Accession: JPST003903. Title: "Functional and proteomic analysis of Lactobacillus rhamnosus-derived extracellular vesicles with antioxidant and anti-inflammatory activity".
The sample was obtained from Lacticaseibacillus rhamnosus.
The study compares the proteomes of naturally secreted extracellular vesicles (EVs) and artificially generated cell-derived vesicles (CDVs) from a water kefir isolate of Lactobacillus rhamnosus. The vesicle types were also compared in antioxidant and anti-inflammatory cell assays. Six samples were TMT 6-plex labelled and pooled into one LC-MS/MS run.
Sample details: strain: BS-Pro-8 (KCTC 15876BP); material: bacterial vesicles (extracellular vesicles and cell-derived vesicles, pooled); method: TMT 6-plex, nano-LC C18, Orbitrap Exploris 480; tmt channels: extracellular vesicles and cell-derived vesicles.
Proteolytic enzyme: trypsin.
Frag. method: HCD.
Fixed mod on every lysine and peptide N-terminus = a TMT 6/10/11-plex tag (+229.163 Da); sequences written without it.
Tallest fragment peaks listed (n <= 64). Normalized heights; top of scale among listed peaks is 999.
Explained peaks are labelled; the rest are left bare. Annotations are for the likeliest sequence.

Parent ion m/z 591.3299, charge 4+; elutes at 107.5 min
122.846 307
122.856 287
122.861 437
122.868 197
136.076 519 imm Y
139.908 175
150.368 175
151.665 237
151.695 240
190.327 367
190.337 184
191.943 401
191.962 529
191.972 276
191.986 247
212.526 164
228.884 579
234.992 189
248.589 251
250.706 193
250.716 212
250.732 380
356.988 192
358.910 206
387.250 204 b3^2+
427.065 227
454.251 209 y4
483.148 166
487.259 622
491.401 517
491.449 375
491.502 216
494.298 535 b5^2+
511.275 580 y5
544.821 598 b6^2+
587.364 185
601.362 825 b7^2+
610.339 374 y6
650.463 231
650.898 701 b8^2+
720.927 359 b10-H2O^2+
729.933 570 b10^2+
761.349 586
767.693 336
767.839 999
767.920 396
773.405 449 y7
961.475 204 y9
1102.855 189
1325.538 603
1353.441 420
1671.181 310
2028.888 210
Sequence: AKDVDTLVTGMYVGHAAR, 0.99
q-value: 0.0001 | Order not shown by the fragments: A1-D3, V4-D5, H15-R18